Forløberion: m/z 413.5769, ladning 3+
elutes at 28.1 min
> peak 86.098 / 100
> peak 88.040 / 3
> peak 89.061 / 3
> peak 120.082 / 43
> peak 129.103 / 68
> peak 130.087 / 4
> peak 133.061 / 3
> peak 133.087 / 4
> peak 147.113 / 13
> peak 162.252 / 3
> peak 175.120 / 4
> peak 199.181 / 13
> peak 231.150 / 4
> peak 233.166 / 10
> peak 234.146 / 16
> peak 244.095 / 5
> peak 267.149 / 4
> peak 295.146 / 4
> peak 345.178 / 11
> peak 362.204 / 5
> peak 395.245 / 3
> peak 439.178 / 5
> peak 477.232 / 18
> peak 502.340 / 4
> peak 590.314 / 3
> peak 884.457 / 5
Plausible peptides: {"LIKFFIDQSK": "very high"}
Calculated monoisotopic mass: 1237.7071 Da
Explained intensity: 89%
Bonds covered: 7 of 9
Organism: Homo sapiens
Observed mass: 1237.709 Da
Assigned peaks: L/I immonium = 86.098, D immonium = 88.040, F immonium = 120.082, y1-H2O = 129.103, y1-NH3 = 130.087, y1 = 147.113, a2 = 199.181, y2 = 234.146, internal-DQ = 244.095, internal-FF-CO = 267.149, internal-FF = 295.146, y3-NH3 = 345.178, y3 = 362.204, y4 = 477.232, b4 = 502.340, y5 = 590.314, y7 = 884.457

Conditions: The sample originates from Homo sapiens. Recorded for this sample: strain: HEK293T; material: mitochondrial lysate pull-down; treatment: bait: TRAP1 E115A/R402A (low ATPase). Peptides were produced with trypsin as the protease. Instrument: Q Exactive; fragmentation: HCD.